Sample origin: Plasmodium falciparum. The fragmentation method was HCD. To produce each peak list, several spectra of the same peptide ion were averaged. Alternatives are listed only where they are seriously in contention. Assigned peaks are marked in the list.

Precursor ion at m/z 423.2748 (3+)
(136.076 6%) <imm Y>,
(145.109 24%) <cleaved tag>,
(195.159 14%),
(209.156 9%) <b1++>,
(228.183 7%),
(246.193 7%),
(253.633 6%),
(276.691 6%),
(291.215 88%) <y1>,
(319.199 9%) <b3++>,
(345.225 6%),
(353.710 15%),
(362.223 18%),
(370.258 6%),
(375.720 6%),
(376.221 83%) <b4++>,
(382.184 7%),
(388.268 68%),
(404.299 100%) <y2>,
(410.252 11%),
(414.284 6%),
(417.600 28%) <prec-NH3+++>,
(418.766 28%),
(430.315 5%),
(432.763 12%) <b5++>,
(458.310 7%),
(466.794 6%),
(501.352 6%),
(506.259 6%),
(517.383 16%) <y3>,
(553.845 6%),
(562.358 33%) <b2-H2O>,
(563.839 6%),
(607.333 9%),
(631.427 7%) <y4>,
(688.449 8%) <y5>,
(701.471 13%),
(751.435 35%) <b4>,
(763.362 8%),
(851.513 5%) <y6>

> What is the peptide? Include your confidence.
[iTRAQ4plex]-K[iTRAQ4plex]YGNILK[iTRAQ4plex]
Confidence: secure, 99%
Competing matches: none